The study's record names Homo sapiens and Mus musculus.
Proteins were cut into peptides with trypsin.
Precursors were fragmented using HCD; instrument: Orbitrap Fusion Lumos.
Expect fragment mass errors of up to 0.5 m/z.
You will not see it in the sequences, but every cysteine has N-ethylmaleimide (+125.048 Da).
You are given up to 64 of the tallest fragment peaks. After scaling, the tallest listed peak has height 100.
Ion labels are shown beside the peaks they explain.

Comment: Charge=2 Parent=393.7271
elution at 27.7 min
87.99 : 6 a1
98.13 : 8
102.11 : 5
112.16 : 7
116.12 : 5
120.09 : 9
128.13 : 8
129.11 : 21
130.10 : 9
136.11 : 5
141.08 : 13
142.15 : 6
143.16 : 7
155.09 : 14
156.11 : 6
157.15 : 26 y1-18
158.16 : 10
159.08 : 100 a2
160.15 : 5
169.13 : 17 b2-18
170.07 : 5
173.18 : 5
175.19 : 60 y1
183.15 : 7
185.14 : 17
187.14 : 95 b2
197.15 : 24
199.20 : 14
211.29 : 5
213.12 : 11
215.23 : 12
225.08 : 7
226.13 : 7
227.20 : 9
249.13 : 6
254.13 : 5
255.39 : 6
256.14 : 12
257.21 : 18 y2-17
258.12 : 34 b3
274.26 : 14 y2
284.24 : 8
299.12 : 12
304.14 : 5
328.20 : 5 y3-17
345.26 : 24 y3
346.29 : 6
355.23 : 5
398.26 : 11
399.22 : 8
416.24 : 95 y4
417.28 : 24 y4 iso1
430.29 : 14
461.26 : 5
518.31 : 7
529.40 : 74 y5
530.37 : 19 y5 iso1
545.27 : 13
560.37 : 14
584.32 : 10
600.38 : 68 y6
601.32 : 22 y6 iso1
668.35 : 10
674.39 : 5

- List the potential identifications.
  DAALAAVR (0.99)

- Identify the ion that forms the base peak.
  The peak at m/z 159.08 is assigned to a2, which represents the first 2 residues (DA), charge 1+, minus CO.

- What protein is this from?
  Cytoplasmic tRNA 2-thiolation protein 1 (CTU1, Q7Z7A3, Homo sapiens), residues 96 to 103.

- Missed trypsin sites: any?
  No missed cleavages.